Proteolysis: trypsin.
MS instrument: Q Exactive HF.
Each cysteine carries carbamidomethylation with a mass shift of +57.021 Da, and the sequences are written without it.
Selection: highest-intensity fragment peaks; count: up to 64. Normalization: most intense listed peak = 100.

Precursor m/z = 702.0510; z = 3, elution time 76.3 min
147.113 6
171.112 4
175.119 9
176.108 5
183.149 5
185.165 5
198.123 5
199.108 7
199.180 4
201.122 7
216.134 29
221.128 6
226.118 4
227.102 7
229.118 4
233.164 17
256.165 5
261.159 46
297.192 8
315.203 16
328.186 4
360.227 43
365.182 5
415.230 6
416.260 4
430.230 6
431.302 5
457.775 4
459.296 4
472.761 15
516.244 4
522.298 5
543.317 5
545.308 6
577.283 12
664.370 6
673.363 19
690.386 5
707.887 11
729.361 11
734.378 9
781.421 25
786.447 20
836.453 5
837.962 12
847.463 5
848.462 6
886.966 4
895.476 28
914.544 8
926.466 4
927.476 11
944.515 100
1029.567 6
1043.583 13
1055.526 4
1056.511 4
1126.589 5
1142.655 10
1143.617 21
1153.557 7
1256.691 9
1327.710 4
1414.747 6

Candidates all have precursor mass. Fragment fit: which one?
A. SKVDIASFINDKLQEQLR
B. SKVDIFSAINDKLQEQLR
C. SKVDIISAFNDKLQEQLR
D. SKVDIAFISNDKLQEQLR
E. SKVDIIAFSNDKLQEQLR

Which one? B, SKVDIFSAINDKLQEQLR. How many b and y ions match? 18 for A, 20 for B, 16 for C, 16 for D and 16 for E.

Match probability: 99%
Explained peaks:
  175.119 y_1 +R
  416.260 y_3 +QL
  545.308 y_4 +E
  673.363 y_5 +Q
  786.447 y_6 +L
  914.544 y_7 +K
  457.775 y_7++
  1029.567 y_8 +D
  1143.617 y_9 +N
  1256.691 y_10 +I
  664.370 y_11++ +A
  707.887 y_12++ +S
  781.421 y_13++ +F
  837.962 y_14++ +I
  895.476 y_15++ +D
  216.134 b_2 +SK
  315.203 b_3 +V
  430.230 b_4 +D
  543.317 b_5 +I
  690.386 b_6 +F
  1126.589 y_9-NH3
  886.966 y_15-NH3++
  198.123 b_2-H2O
  199.108 b_2-NH3
  297.192 b_3-H2O
  944.515 b_9-NH3
  472.761 b_9-NH3++
  201.122 int DI-CO
  229.118 int DI
  233.164 int IF-CO
  261.159 int IF
  328.186 int VDI